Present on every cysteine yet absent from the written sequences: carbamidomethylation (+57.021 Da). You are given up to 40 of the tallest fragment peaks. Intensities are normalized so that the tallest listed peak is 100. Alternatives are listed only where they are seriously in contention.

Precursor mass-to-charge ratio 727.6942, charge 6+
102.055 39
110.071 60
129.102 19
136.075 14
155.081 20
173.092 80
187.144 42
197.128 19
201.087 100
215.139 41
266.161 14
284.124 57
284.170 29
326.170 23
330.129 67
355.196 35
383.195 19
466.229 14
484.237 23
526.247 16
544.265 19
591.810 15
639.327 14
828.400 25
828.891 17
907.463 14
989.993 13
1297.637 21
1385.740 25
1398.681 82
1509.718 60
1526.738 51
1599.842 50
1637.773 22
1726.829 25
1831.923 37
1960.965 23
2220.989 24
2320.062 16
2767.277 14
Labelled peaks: 201.09 [b2], 1398.68 [y11], 173.09 [a2], 330.13 [b3], 110.07 [imm(H)], 1509.72 [y12-NH3], 284.12 [int PAD], 1526.74 [y12], 187.14 [int IT-CO], 215.14 [int IT], 102.06 [imm(E)], 355.20 [int PEK], 284.17 [y2], 828.40 [y13²⁺], 1726.83 [y14], 2220.99 [y18], 484.24 [int PADVT], 1637.77 [y13-H2O], 1297.64 [y10], 197.13 [int VP], 383.20 [int PADV], 129.10 [y1-H2O], 544.27 [b5], 526.25 [b5-H2O], 2320.06 [y19], 591.81 [y9²⁺], 639.33 [b6-H2O], 136.08 [imm(Y)], 266.16 [y2-H2O]
Possible peptides:
1. AEEITIPADVTPEKVPTHIVDYSEAEQTDEELREEIHK - 90%
PTMs: none; Calculated monoisotopic mass: 4360.1234 Da; Intensity explained: 81%; Bonds covered: 12 of 37; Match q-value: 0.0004; Precursor neutral mass: 4360.122 Da; Order taken from the database: A1-E2, I4-T5, I6-I19, D21-E24, E30-I36, H37-K38

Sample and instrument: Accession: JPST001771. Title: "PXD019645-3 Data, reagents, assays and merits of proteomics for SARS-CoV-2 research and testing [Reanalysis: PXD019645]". Experimental condition: material: cells. The protein sample was treated with trypsin for digestion. For these measurements the instrument was Orbitrap Fusion Lumos.